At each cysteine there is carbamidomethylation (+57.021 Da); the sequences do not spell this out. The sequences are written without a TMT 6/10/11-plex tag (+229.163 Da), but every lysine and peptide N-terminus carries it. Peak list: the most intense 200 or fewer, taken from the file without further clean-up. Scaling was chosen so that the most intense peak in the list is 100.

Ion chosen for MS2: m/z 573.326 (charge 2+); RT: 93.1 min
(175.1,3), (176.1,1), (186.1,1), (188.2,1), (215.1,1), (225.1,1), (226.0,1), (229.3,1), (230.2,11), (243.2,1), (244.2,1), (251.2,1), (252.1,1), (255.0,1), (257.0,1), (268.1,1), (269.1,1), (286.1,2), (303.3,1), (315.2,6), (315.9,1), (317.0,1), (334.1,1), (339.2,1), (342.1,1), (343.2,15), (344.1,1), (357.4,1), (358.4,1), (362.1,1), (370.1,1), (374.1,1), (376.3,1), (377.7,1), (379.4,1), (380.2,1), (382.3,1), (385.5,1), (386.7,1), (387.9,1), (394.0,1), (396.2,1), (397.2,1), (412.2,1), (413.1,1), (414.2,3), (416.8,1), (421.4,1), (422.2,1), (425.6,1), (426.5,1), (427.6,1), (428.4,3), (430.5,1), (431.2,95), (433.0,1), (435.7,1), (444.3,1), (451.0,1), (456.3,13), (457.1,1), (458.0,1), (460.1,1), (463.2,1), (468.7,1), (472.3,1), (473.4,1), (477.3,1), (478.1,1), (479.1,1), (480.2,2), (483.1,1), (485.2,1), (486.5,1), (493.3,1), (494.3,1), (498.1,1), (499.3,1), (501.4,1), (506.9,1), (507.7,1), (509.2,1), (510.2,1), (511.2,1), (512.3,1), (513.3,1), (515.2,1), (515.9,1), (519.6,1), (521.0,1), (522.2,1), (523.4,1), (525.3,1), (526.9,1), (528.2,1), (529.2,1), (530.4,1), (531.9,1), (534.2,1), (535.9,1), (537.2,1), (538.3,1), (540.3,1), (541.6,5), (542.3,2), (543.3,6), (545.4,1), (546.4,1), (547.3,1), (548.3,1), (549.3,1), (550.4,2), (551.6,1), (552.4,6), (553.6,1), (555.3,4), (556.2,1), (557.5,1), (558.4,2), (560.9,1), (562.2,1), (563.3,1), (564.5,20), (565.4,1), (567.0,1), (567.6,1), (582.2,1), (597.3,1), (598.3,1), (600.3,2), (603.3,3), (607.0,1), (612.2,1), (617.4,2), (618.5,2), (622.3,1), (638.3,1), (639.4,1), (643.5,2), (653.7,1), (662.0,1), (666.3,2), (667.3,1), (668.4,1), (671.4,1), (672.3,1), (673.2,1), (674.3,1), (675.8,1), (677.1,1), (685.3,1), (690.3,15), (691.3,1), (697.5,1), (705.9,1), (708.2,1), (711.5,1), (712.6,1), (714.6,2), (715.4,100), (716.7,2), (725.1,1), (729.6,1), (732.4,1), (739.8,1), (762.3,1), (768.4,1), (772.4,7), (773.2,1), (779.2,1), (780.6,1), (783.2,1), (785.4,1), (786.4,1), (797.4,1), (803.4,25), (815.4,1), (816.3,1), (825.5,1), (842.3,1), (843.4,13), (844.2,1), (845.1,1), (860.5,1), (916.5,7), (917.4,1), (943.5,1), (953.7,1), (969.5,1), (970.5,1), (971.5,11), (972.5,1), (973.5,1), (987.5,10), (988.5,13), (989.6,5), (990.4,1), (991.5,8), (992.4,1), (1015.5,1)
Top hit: LISGDGAQR (0.99)
Mods: only the fixed ones; Molecular formula: C45[13C]4H85N14[15N]O16; Monoisotopic mass: 1144.6403 Da; Intensity explained: 66%; Neutral mass: 1144.637 Da; Termini: one end was not made by the enzyme; Order not shown by the fragments: G4-D5
Peak identities: 175.1 [y1], 286.1 [y2-NH3], 315.2 [a1], 343.2 [b1], 414.2 [y4-NH3], 428.4 [a2], 431.2 [y4], 456.3 [b2], 543.3 [b3], 564.5 [precursor-H2O++], 603.3 [y6], 690.3 [y7], 691.3 [y7 iso1], 715.4 [b5], 772.4 [b6], 773.2 [b6 iso1], 803.4 [y8], 843.4 [b7], 844.2 [b7 iso1], 971.5 [b8], 972.5 [b8 iso1]

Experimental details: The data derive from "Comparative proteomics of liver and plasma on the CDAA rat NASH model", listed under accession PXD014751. The specimen is from Rattus norvegicus. Recorded for this sample: strain: Han Wistar (RjHan:WI); time: 12 weeks on diet; diet: CDAA and CSAA animals mixed in one TMT plex. The digestion used trypsin. Acquisition details: instrument Orbitrap Fusion Lumos, fragmentation CID. Expect fragment mass errors of up to 0.5 m/z.